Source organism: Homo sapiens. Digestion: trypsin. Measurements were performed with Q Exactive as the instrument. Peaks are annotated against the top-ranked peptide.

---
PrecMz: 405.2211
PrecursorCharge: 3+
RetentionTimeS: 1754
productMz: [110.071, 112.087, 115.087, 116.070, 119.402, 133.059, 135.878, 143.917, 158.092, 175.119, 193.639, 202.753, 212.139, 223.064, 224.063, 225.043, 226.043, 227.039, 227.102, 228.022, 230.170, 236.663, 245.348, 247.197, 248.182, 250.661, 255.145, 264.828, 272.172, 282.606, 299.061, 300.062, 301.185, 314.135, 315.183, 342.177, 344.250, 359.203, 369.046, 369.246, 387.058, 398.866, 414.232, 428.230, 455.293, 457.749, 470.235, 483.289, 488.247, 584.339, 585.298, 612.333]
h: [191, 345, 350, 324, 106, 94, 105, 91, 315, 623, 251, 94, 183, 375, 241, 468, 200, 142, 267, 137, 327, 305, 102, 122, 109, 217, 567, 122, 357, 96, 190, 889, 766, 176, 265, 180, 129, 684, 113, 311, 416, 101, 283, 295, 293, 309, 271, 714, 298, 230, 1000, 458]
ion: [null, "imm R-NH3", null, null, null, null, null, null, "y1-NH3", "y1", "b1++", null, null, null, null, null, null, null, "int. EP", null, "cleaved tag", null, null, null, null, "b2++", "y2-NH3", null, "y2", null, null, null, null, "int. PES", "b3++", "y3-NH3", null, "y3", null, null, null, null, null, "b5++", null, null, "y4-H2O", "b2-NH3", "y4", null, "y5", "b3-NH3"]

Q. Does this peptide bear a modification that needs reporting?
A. Yes, it carries a TMT 6/10/11-plex tag on the N-terminus.

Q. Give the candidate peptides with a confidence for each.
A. [TMT6plex]-RNEPESPR - 99%